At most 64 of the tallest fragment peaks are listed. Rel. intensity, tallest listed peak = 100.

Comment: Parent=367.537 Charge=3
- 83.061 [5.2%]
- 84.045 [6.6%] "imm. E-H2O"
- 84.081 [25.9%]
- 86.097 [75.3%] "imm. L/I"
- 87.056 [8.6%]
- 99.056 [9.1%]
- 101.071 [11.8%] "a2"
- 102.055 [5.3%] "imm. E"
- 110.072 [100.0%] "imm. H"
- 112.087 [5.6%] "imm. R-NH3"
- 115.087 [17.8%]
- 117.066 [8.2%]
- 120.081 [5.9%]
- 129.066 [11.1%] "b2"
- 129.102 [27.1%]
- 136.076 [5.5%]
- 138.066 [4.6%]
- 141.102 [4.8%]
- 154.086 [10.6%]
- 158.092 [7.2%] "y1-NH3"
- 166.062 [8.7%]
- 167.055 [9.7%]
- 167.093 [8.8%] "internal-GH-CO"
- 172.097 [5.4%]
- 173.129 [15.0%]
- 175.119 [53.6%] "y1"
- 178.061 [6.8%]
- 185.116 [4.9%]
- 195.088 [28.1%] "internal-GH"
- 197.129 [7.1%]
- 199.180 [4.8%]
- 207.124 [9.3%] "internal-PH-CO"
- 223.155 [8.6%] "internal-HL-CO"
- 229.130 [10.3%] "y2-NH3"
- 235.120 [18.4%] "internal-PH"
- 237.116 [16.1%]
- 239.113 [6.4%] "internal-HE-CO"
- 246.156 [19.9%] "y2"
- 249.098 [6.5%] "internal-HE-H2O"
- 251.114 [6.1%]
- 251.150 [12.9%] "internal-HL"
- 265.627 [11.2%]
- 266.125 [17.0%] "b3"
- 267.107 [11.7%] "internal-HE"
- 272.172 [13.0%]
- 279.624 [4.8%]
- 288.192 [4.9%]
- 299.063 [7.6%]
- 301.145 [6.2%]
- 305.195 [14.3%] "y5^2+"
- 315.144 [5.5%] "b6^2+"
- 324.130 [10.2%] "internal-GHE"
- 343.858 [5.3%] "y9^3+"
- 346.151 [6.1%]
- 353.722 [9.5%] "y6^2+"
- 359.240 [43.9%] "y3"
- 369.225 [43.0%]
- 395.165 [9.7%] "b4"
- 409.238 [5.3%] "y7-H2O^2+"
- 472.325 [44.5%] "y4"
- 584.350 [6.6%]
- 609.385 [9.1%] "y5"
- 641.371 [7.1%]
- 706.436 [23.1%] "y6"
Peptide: AGHEPHLLAR
Conf.: very strong, 99%
Chemical formula: C48H77N17O13
Theoretical neutral mass: 1099.5887 Da
Bonds covered: 9 of 9
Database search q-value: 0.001
Protein match: 4-hydroxyphenylpyruvate dioxygenase-like protein (HPDL, Q96IR7)
Position in protein: 300-309
Measured neutral mass: 1099.589 Da
Order not shown by the fragments: none

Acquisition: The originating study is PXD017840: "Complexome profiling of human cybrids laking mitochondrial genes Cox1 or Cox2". Sample from Homo sapiens. Conditions of this sample: run type: fraction series; strain: 143B osteosarcoma-derived cybrid; genotype: lacking mitochondrial MT-CO1 (Cox1); extract: blue-native gel slice, in-gel tryptic digest; fraction: 32. Proteins were subjected to digestion with trypsin. The spectra come from Q Exactive, and fragmentation was by HCD.